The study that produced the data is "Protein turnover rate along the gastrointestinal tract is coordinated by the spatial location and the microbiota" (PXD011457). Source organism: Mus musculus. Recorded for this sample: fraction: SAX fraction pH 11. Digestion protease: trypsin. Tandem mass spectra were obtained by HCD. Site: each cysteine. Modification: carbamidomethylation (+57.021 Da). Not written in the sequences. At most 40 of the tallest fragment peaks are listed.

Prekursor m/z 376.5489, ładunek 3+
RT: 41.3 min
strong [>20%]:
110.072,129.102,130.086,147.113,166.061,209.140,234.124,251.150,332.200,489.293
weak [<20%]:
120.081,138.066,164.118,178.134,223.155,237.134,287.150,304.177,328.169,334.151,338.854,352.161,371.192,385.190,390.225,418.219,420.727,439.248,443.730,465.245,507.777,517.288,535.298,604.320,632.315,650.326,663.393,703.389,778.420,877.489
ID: LHVDFRNVK - very high, 99%
Monoisotopic mass: 1126.6247 Da | Mass error: +0.1 ppm | Protein: Small ribosomal subunit protein mS40 (Mrps18b, Q99N84) | Observed mass: 1126.625 Da | Order not shown by the fragments: F5-V8
Fragment assignments:
- imm(H), 110.072
- imm(F), 120.081
- y1-H2O, 129.102
- y1-NH3, 130.086
- y1, 147.113
- internal HV-CO, 209.140
- a2, 223.155
- internal HV, 237.134
- b2, 251.150
- internal FR, 304.177
- y5++, 332.200
- y8+++, 338.854
- internal HVD, 352.161
- internal FRN, 418.219
- y7++, 439.248
- b4, 465.245
- y8++, 507.777
- internal FRNV, 517.288
- y5, 663.393
- y6, 778.420
- y7, 877.489